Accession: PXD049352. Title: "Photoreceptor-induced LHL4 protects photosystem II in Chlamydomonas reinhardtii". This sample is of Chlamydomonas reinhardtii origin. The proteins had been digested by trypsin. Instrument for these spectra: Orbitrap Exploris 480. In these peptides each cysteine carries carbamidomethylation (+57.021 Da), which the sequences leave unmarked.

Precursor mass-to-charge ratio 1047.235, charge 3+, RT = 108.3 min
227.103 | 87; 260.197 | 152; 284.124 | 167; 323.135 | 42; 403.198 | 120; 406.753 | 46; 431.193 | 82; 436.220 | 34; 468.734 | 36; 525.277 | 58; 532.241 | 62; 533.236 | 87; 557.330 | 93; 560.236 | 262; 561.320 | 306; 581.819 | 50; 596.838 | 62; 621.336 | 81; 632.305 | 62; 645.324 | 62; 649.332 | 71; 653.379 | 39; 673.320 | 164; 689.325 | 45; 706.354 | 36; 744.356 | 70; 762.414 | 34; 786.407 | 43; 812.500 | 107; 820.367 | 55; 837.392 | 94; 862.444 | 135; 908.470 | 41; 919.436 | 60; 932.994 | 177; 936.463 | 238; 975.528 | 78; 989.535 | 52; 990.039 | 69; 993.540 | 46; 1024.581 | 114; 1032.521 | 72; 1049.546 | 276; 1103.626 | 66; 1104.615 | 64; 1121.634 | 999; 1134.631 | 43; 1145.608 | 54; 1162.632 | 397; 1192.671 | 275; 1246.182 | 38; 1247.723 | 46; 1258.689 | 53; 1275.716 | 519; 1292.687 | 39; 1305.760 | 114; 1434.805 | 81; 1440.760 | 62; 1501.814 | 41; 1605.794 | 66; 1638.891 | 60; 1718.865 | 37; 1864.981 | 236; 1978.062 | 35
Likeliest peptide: KGDLNVGMVLILPEGFELAPPDRVPAEIK + a sodium ion in place of a proton (+21.982 Da) (site open) (0.90)
Protein's organism: Chlamydomonas reinhardtii | Precursor neutral mass: 3138.683 Da
Peak annotations: int. PE 227.103; y2 260.197; int. PEG 284.124; b3 323.135; y7^2+ 406.753; int. PEGF 431.193; b4 436.220; b9^2+ 468.734; b10^2+ 525.277; b5-NH3 533.236; y5 557.330; int. PEGFE 560.236; y10^2+ 561.320; b11^2+ 581.819; y11^2+ 596.838; a6 621.336; b6-NH3 632.305; b6 649.332; y12^2+ 653.379; int. PEGFEL 673.320; b7-NH3 689.325; b7 706.354; y7 812.500; b8-NH3 820.367; b8 837.392; a9 908.470; b9-NH3 919.436; y17^2+ 932.994; b9 936.463; y18^2+ 989.535; y18^2+ iso1 990.039; y9 1024.581; b10-NH3 1032.521; b10 1049.546; y10-H2O 1103.626; y10-NH3 1104.615; y10 1121.634; a11 1134.631; b11-NH3 1145.608; b11 1162.632; y11 1192.671; y23^2+ 1246.182; a12 1247.723; b12-NH3 1258.689; b12 1275.716; y12 1305.760; y13 1434.805; b27^2+ 1440.760; b14 1501.814; y15 1638.891; y17 1864.981; y18 1978.062